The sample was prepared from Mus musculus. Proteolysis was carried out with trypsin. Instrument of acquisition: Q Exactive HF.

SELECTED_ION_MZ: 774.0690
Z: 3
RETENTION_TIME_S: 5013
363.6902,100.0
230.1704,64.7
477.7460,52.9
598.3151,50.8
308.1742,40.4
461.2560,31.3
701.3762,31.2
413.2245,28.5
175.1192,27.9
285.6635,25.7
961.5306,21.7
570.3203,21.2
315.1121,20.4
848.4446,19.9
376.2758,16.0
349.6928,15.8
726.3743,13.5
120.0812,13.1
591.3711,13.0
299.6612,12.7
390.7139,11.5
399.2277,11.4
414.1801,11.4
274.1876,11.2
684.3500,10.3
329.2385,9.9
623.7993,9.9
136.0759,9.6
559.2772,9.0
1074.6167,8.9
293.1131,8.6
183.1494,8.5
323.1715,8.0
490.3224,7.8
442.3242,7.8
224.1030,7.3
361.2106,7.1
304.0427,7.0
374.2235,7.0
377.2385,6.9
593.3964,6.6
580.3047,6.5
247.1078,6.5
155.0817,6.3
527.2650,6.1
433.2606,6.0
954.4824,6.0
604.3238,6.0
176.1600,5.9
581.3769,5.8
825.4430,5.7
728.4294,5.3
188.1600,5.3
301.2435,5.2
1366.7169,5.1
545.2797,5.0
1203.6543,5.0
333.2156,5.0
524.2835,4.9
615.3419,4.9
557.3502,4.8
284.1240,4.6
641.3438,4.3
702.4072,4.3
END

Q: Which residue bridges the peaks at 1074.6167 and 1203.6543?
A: Difference 129.0376, in line with glutamate (E) (residue mass 129.0426).

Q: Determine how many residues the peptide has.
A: The peptide has 18 residues.

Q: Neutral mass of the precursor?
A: Applying (m/z − 1.00728) × 3 yields 2319.185 Da.

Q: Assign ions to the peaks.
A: F immonium = 120.08, Y immonium = 136.08, PG internal = 155.08, y1 = 175.12, cleaved tag = 230.17, EY internal = 293.11, b4²⁺ = 299.66, PGC[+57.0215] internal = 315.11, b5²⁺ = 363.69, b2 = 374.22, b6²⁺ = 413.22, PGC[+57.0215]V internal = 414.18, a3 = 433.26, b3 = 461.26, b7²⁺ = 477.75, PGC[+57.0215]VL internal = 527.27, b8²⁺ = 559.28, a4 = 570.32, b4-H2O = 580.30, b4 = 598.32, y5 = 604.32, b9²⁺ = 623.80, y6-NH3 = 684.35, y6 = 701.38, b5 = 726.37, b6 = 825.44, y7 = 848.44, b7 = 954.48, y8 = 961.53, y9 = 1074.62, y10 = 1203.65, y11 = 1366.72

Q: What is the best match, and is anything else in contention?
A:
1) [+229.1629]-GSSHQVEYEILFPGC[+57.0215]VLR, probability 99%

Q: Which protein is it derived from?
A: SEC14-like protein 2 (Sec14l2, Q99J08), residues 287 to 304 (shared; other genes: 1).

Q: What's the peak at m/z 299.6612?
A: For m/z 299.6612, the assignment is b4²⁺: the first 4 residues (GSSH), charge 2+.

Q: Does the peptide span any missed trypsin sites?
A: Zero.